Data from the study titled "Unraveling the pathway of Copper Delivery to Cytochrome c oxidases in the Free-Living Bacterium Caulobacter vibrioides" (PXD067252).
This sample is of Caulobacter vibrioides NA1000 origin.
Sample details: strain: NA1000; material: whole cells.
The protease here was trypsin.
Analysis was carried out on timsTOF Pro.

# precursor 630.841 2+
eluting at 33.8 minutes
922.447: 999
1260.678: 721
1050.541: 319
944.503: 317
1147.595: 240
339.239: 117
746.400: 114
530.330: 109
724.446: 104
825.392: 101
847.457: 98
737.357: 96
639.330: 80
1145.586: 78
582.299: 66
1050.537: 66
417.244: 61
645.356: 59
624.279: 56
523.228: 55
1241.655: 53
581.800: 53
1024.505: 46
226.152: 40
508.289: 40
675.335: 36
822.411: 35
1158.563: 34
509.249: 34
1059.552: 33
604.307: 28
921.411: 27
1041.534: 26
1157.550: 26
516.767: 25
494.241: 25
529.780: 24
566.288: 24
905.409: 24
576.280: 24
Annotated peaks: 922.447 y8 | 1260.678 precursor | 1050.541 y9 | 1147.595 y10 | 339.239 b3 | 825.392 y7 | 639.330 y5 | 508.289 y4 | 516.767 y9-H2O²⁺
Match: LPKPGEMSFVR
Reliability: near certain
Calculated mass: 1259.6696 Da
Backbone bonds with an ion: 6 of 10
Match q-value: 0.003
Taxon: Caulobacter vibrioides
Neutral mass: 1259.667 Da
Cleavage: one end was not made by the enzyme